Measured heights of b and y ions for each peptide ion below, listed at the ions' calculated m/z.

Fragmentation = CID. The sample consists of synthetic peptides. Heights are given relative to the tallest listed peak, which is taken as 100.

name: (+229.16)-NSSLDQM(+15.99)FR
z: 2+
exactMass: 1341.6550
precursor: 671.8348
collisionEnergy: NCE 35
mz: [322.187,344.213,431.245,500.232,518.277,597.281,631.361,712.308,746.388,825.392,874.447,912.424,999.456,1021.482,1168.551]
I: [2,5,3,1,3,53,31,2,100,1,7,3,4,5,3]
ion: ["y2","b1","b2","y8^2","b3","y4","b4","y5","b5","y6","b6","y7","y8","b7","b8"]

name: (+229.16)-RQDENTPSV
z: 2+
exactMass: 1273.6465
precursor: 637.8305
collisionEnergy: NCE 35
mz: [205.118,302.171,379.703,386.271,403.219,436.725,487.249,514.330,517.262,535.775,579.291,646.304,758.399,761.331,872.442,889.390,973.490,1070.543]
I: [17,96,24,10,27,18,89,52,18,68,100,6,21,2,24,2,71,7]
ion: ["y2","y3","b4^2","b1","y4","b5^2","b6^2","b2","y5","b7^2","b8^2","y6","b4","y7","b5","y8","b6","b7"]

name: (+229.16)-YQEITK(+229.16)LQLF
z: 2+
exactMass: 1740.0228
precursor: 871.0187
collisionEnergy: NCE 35
mz: [393.234,521.292,610.876,611.366,650.335,667.908,731.937,763.419,788.479,864.466,877.571,978.619,1091.703,1220.745,1221.724,1334.808,1348.804]
I: [10,8,1,24,22,44,95,12,100,2,5,14,12,7,8,4,8]
ion: ["b1","b2","y8^2","b6^2","b3","b7^2","b8^2","b4","b9^2","b5","y5","y6","y7","y8","b6","b7","y9"]

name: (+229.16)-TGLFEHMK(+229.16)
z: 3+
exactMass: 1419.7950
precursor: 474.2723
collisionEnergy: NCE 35
mz: [322.691,331.218,376.276,387.212,388.239,457.750,460.747,501.323,507.316,517.289,523.271,545.799,644.375,648.392,773.418,777.434,914.493]
I: [57,2,69,3,3,86,6,22,100,1,14,2,19,25,2,67,3]
ion: ["y3^2","b1","y1","y4^2","b2","b6^2","y5^2","b3","y2","y6^2","b7^2","y7^2","y3","b4","y4","b5","b6"]

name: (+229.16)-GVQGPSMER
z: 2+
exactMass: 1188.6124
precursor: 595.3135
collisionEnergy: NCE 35
mz: [175.119,287.192,304.162,310.147,338.658,386.260,402.687,435.202,452.221,514.319,522.234,571.340,619.287,668.393,676.308,755.425,804.367,886.465,903.435,1015.508]
I: [19,23,6,2,31,36,5,7,5,67,13,55,21,7,42,36,21,26,13,100]
ion: ["y1","b1","y2","y5^2","y6^2","b2","y7^2","y3","y8^2","b3","y4","b4","y5","b5","y6","b6","y7","b7","y8","b8"]

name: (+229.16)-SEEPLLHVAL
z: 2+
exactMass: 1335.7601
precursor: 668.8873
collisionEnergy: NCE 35
mz: [439.266,446.245,518.287,552.350,567.821,575.287,603.340,762.487,785.424,898.508,1035.567]
I: [6,2,100,2,68,7,98,3,11,47,3]
ion: ["y4","b2","b7^2","y5","b8^2","b3","b9^2","y7","b5","b6","b7"]

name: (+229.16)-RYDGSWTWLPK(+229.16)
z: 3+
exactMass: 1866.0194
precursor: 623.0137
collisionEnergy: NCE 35
mz: [237.168,293.710,332.684,376.276,473.328,497.751,548.275,549.335,573.829,586.413,602.340,641.314,664.362,697.856,772.492,873.540,994.494,1095.542,1203.672,1281.621,1394.705]
I: [6,1,13,8,100,4,14,2,1,11,2,48,2,58,6,1,2,3,2,3,2]
ion: ["y2^2","y3^2","b3^2","y1","y2","b6^2","b7^2","b2","y7^2","y3","y8^2","b8^2","b3","b9^2","y4","y5","b6","b7","y8","b8","b9"]

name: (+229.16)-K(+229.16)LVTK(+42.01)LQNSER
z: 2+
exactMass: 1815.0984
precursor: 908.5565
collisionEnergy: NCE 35
mz: [304.162,317.151,391.194,458.746,505.237,509.270,535.871,558.804,587.428,592.413,615.346,633.295,656.442,700.512,713.463,746.379,756.979,799.581,821.501,900.628,916.485,1017.532,1070.734,1116.601,1183.818,1229.685,1311.876,1425.919,1512.951,1641.994]
I: [3,1,5,2,12,2,18,3,67,15,7,24,36,43,27,32,26,48,49,100,13,62,30,30,34,71,18,9,5,47]
ion: ["y2","y5^2","y3","y7^2","y4","y8^2","b5^2","y9^2","b1","b6^2","y10^2","y5","b7^2","b2","b8^2","y6","b9^2","b3","b10^2","b4","y7","y8","b5","y9","b6","y10","b7","b8","b9","b10"]

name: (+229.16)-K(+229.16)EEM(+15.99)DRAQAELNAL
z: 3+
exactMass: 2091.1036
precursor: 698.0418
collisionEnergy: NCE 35
mz: [358.739,423.260,554.291,624.306,632.342,731.890,767.408,831.930,888.472,945.493,981.012,985.543]
I: [6,6,24,18,12,12,12,53,53,100,47,12]
ion: ["b2^2","b3^2","b5^2","y11^2","b6^2","b8^2","b9^2","b10^2","b11^2","b12^2","b13^2","y9"]

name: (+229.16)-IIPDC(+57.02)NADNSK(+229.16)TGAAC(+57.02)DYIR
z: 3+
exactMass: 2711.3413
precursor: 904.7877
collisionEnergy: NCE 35
mz: [343.254,434.703,451.266,456.338,566.293,668.418,692.366,726.324,735.882,792.904,797.361,828.449,843.948,850.417,868.398,885.936,894.472,922.982,925.420,942.492,958.501,994.020,1013.529,1022.973,1026.467,1074.035,1080.486,1128.556,1131.548,1185.554,1213.080,1242.599,1269.622,1383.725,1584.800]
I: [22,2,28,31,2,28,3,3,8,100,6,4,9,7,6,6,2,2,8,5,7,7,5,58,10,3,5,70,49,30,7,10,17,2,3]
ion: ["b1","y7^2","y3","b2","y4","b4","y10^2","y5","y11^2","y12^2","y6","b5","b11^2","y13^2","y7","y14^2","b12^2","b13^2","y8","b6","b14^2","b15^2","b7","y16^2","y9","b16^2","y17^2","b8","b17^2","y19^2","b18^2","b9","b19^2","y10","y12"]